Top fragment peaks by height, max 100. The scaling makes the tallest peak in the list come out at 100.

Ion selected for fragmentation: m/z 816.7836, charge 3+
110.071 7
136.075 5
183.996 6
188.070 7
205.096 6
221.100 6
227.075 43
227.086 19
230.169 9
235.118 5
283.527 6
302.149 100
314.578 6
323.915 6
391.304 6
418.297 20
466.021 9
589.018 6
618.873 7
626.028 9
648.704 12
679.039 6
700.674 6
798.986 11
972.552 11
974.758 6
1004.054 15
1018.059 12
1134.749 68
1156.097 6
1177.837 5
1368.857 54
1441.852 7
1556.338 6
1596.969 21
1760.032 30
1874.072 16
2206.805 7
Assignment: [+304.2071]-IVGQK[+304.2071]PHIDYNC[+57.0215]IPW, probability 99%
Modified residues: a TMTpro tag on the N-terminus, a TMTpro tag on K5 and carbamidomethylation on C12
Elemental formula: C101[13C]14H176N24[15N]4O28S
Theoretical neutral mass: 2447.3281 Da
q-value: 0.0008
Observed mass: 2447.329 Da
Termini: one end was not made by the enzyme
Order not fixed by the main ion series: V2-K5, P6-H7, I8-D9, C12-I13
Fragment matches: 110.071 H immonium | 136.075 Y immonium | 205.096 y1+ | 235.118 int. PH | 302.149 y2+ | 418.297 b1+ | 798.986 b9++ | 1134.749 b5+ | 1368.857 b7+ | 1596.969 b9+ | 1760.032 b10+ | 1874.072 b11+

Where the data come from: Protease: trypsin. The mass spectrometer used for acquisition was Orbitrap Exploris 480. Charge deconvolution was applied to those fragments whose charge was readable.